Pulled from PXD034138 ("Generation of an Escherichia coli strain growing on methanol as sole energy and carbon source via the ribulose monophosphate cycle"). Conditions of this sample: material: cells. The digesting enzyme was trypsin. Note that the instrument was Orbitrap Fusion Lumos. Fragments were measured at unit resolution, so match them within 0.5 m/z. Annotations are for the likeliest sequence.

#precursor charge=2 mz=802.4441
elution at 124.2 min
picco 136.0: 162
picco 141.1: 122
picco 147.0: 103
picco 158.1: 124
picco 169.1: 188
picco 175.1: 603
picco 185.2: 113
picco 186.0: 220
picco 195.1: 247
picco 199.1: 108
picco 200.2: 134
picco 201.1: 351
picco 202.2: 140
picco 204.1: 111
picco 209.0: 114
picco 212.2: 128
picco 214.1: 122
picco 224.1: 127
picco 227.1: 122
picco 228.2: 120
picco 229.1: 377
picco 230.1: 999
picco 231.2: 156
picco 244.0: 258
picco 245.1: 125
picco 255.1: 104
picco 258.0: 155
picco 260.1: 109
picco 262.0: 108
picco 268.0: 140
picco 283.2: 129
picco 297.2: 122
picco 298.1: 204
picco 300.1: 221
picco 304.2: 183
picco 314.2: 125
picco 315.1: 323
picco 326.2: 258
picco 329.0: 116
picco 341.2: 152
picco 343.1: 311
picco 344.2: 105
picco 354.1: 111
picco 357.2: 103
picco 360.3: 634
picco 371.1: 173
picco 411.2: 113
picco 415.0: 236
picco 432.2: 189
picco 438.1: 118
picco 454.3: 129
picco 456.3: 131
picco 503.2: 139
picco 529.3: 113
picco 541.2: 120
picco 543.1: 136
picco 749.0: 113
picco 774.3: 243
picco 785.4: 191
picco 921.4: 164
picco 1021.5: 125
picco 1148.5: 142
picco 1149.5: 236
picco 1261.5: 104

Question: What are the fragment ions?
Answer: y1 175.1, y3 360.3, y7 774.3, y8 921.4, y10 1148.5, b2 230.1, b3 343.1, b4 456.3, y1-NH3 158.1, y5-NH3 529.3, b2-H2O 212.2, b3-NH3 326.2, a3 315.1

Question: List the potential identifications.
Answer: TQLINLFEVADGKR
Confidence: very strong, 99%

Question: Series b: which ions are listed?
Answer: b2, b3 and b4.

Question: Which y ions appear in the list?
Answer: y1, y3, y7, y8 and y10.

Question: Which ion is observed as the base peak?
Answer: The peak at m/z 230.1 belongs to b2, i.e. the first 2 residues (TQ), charge 1+.